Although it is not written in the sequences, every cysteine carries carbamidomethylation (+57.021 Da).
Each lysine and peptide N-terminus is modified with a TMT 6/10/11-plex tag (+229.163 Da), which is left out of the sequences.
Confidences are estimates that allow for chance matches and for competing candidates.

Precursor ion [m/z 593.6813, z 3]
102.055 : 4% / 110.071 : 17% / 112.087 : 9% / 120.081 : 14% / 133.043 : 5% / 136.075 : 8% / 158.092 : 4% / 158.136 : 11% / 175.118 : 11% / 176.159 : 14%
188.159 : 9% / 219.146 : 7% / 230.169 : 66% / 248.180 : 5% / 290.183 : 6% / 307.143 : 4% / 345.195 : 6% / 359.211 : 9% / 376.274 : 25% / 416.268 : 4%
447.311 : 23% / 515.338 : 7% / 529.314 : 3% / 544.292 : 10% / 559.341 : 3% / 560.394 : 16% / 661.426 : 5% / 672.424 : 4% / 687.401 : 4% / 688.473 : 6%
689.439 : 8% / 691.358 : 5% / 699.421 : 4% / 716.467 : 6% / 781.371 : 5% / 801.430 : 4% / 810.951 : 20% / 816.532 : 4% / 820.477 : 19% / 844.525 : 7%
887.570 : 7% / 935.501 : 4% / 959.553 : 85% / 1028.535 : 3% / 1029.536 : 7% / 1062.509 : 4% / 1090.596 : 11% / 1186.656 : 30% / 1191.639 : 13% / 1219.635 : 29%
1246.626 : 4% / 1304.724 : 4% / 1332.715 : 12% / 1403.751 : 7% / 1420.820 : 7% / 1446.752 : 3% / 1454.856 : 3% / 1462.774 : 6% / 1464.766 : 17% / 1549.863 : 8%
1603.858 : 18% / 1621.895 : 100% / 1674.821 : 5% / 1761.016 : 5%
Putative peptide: EKQDMELAK, probability 99%
Modified residues: only the fixed ones; Calculated monoisotopic mass: 1778.0217 Da; Share of listed intensity explained: 46%; Bonds covered: 8 of 8; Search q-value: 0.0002; Protein's organism: Nematostella vectensis
Labelled peaks: y1 376.274 | y2 447.311 | y3 560.394 | y4 689.439 | y5 820.477 | y6 935.501 | y8 1420.820 | b1 359.211 | b2 716.467 | b3 844.525 | b4 959.553 | b5 1090.596 | b6 1219.635 | b7 1332.715 | b8 1403.751 | a2 688.473 | a3 816.532 | a6 1191.639 | a7 1304.724 | immonium E 102.055 | cleaved tag 230.169

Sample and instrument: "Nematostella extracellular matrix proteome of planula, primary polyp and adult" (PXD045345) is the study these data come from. Material from Nematostella vectensis was analysed. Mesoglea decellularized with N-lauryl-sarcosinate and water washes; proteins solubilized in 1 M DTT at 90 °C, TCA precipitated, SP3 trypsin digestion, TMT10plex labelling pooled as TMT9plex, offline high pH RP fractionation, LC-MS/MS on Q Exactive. Digestion enzyme: trypsin. Measurements were performed with Q Exactive as the instrument.